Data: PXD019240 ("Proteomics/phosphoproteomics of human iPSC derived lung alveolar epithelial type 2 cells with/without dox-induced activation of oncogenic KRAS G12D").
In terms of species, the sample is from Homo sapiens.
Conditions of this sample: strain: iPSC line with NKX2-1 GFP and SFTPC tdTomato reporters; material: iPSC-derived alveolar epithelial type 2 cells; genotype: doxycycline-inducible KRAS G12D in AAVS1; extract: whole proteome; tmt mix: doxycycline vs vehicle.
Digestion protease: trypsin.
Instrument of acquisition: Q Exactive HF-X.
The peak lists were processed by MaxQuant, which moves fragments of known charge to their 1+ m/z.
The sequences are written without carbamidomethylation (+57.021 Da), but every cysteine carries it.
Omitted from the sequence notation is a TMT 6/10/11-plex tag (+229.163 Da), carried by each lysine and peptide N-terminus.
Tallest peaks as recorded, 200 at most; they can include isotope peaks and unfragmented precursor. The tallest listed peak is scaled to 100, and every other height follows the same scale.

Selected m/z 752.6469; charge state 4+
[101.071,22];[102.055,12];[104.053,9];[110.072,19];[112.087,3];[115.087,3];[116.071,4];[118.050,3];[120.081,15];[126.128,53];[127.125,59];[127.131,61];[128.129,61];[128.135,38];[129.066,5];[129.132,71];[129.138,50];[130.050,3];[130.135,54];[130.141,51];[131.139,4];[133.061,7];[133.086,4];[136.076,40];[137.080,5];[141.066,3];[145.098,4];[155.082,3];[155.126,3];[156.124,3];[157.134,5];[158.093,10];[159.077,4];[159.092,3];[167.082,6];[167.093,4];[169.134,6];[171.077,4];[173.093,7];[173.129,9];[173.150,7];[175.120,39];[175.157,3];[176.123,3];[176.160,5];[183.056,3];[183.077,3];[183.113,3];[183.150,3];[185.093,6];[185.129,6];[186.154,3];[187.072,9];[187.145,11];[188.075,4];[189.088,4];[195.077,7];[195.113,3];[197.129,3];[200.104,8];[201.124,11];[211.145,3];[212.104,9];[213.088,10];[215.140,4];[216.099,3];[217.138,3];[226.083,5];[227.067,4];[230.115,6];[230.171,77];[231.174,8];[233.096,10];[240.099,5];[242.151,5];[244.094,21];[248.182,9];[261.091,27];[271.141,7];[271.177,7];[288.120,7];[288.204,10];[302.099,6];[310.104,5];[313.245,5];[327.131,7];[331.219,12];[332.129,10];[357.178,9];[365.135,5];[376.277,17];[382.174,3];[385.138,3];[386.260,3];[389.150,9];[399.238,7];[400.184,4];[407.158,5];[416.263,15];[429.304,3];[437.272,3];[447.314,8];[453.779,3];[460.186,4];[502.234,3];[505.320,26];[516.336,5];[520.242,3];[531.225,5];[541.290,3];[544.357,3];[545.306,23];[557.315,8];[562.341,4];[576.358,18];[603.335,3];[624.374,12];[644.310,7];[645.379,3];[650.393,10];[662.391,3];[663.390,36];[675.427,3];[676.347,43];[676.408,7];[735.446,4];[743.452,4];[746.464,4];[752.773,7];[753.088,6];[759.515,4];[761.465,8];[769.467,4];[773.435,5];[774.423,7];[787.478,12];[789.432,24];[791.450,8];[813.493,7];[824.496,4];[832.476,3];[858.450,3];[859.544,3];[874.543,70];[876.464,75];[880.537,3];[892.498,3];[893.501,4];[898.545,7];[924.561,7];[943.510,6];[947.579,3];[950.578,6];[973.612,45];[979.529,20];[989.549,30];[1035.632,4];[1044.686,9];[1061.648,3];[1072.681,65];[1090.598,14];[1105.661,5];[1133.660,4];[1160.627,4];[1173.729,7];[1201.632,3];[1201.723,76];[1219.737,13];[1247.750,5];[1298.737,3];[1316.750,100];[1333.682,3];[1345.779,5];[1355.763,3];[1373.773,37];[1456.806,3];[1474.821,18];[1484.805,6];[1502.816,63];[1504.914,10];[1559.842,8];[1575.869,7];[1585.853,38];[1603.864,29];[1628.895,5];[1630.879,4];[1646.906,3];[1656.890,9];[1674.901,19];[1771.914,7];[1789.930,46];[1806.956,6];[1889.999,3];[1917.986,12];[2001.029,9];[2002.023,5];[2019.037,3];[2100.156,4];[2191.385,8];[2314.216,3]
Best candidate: TAKDVVEN(+0.98)GETADQTLSLMEQLR (confidence 0.95)
Molecular formula: C121[13C]8H217N31[15N]2O46S
Precursor error: -0.0 ppm
Bonds covered: 21 of 22
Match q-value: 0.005
Protein: Glutamine--tRNA ligase (QARS1, P47897)
Protein positions: 203-225
Observed mass: 3006.558 Da
Annotation:
  175.120 y1
  288.204 y2
  416.263 y3
  545.306 y4
  676.347 y5
  789.432 y6
  876.464 y7
  989.549 y8
  1090.598 y9
  1333.682 y11
  331.219 b1
  759.515 b3
  874.543 b4
  973.612 b5
  1072.681 b6
  1201.723 b7
  1316.750 b8
  1373.773 b9
  1502.816 b10
  1603.864 b11
  1674.901 b12
  1789.930 b13
  1917.986 b14
  2019.037 b15
  158.093 y1-NH3
  271.177 y2-NH3
  399.238 y3-NH3
  858.450 y7-H2O
  1201.632 y10-NH3
  1298.737 b8-H2O
  1355.763 b9-H2O
  1484.805 b10-H2O
  1585.853 b11-H2O
  1656.890 b12-H2O
  1771.914 b13-H2O
  2001.029 b15-H2O
  2314.216 b18-H2O
  1044.686 a6
  1173.729 a7
  1345.779 a9
  1474.821 a10
  1575.869 a11
  1646.906 a12
  1889.999 a14
  145.098 int TA-CO
  155.082 int TA-H2O
  159.077 int GE-CO
  173.093 int TA
  173.129 int LS-CO
  183.113 int LS-H2O
  187.072 int GE
  187.145 int TL-CO
  197.129 int TL-H2O
  201.124 int LS
  212.104 int QT-H2O
  215.140 int TL
  216.099 int DQ-CO
  230.115 int QT
  233.096 int ME-CO
  242.151 int QL
  244.094 int DQ
  261.091 int ME
  288.120 int GET
  302.099 int EN(+0.98)G
  389.150 int MEQ
  429.304 int AK
  502.234 int LMEQ
  101.071 immonium Q
  102.055 immonium E
  104.053 immonium M
  112.087 immonium R-NH3
  230.171 cleaved tag
  126.128 tag reporter
  127.125 tag reporter
  127.131 tag reporter
  128.129 tag reporter
  128.135 tag reporter
  129.132 tag reporter
  129.138 tag reporter
  130.135 tag reporter
  130.141 tag reporter
  131.139 tag reporter
  176.123 y1 iso1
  231.174 cleaved tag iso1
  2002.023 b15-H2O iso1